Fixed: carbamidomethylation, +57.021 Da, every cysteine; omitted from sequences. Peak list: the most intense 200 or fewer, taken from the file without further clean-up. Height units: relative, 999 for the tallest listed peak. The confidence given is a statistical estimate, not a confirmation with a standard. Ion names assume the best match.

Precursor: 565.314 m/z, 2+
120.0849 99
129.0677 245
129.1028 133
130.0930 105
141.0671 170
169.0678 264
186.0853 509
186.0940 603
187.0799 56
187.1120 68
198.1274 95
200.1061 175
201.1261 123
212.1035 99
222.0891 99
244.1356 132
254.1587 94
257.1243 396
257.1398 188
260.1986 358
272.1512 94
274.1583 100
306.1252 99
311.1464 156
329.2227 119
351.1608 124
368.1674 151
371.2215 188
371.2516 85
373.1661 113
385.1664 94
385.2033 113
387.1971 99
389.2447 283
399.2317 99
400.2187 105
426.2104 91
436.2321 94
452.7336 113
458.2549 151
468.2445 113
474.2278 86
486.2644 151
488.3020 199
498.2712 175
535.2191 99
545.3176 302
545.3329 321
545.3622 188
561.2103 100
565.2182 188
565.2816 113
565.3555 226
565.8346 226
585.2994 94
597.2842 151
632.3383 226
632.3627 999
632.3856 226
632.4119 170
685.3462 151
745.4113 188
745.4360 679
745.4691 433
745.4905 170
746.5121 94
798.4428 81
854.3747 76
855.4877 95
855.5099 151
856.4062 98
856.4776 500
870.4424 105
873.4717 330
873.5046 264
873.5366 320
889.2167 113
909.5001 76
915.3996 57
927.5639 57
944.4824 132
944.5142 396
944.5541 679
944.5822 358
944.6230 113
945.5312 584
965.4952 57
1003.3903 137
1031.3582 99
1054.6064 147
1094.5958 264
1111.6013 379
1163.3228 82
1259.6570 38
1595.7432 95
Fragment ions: 260.1986 (y2), 389.2447 (y3), 488.3020 (y4), 545.3329 (y5), 632.3627 (y6), 745.4360 (y7), 873.5046 (y8), 944.5541 (y9), 186.0853 (b2), 257.1243 (b3), 498.2712 (b5), 585.2994 (b6), 870.4424 (b9), 129.1028 (y1-H2O), 371.2215 (y3-H2O), 855.4877 (y8-H2O), 856.4776 (y8-NH3), 1054.6064 (y10-H2O), 965.4952 (b10-H2O), 400.2187 (int. AQLS)
Top candidate: GQAQLSGVELK [99%]
Elemental formula: C48H84N14O17
Cleavages seen: 8 of 10
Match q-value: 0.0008
Organism: Penaeus vannamei
Measured neutral mass: 1128.613 Da
Order taken from the database: G1-Q2, L10-K11

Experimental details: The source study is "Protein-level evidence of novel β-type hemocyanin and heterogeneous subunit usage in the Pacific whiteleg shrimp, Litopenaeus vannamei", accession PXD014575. The sample derives from Penaeus vannamei. Conditions of this sample: material: hemolymph. Proteolysis: trypsin. The instrument in this experiment was TripleTOF 5600.